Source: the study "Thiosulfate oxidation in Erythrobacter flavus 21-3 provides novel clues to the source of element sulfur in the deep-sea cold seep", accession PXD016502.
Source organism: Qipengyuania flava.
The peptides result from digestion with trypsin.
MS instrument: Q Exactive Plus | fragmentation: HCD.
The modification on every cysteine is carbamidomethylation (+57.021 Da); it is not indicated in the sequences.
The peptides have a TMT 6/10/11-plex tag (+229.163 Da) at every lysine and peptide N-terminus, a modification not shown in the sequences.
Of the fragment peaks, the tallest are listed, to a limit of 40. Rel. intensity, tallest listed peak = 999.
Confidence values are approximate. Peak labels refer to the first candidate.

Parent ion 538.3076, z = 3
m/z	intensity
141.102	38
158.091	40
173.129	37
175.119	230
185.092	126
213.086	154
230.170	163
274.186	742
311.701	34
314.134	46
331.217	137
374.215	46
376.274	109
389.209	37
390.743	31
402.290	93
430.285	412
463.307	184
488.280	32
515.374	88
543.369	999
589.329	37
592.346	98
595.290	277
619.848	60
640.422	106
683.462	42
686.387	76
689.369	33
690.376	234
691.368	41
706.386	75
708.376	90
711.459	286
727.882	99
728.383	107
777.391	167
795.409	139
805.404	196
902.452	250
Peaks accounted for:
175.119 y1+
274.186 y2+
389.209 y3+
488.280 y4+
589.329 y5+
690.376 y6+
805.404 y7+
902.452 y8+
331.217 b1+
430.285 b2+
543.369 b3+
640.422 b4+
711.459 b5+
158.091 y1-NH3+
402.290 a2+
515.374 a3+
683.462 a5+
185.092 PD-CO internal
213.086 PD internal
314.134 PDT internal
230.170 tag ion
Interpretation: TVLPAPDTTVDVR
Conf.: 99%
Competing matches: none close
Modifications: only the fixed ones; Calculated mass: 1611.9035 Da; Precursor error: -1.6 ppm; Matched intensity: 72%; Cleavages seen: 12 of 12; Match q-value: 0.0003; Order not fixed by the main ion series: none